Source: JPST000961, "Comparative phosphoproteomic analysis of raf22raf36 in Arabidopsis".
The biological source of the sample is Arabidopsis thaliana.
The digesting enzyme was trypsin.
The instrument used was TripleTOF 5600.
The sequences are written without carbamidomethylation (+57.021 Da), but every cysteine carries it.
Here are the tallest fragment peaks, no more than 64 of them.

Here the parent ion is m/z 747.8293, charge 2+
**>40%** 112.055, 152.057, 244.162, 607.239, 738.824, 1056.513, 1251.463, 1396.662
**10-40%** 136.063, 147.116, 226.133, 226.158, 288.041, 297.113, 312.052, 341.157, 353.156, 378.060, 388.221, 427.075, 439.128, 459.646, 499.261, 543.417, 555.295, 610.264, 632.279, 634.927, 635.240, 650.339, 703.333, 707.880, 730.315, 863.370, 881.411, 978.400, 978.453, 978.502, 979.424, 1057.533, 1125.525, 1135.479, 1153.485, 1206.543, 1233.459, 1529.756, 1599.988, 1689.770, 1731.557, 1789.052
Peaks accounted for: 1056.513 -> y10, 244.162 -> y2, 738.824 -> precursor-H2O^2, 1251.463 -> b11, 1153.485 -> b11-H3PO4, 341.157 -> b3-H3PO4, 439.128 -> b3, 632.279 -> y6, 730.315 -> b6-H2O, 1233.459 -> b11-H2O, 499.261 -> y5-H2O, 635.240 -> b5, 863.370 -> b7, 388.221 -> y4, 1125.525 -> y11-H3PO4, 978.400 -> b8
Putative peptide: DRS(ph)PVLDDEGSPK - 99%
Modifications: phosphorylation on S3
Calculated monoisotopic mass: 1493.6399 Da
Share of listed intensity explained: 41%
Bond coverage: 6 of 12
Observed mass: 1493.644 Da
Stretches of unproven order: D1-S3, P4-V5, L6-D7, G10-S11, P12-K13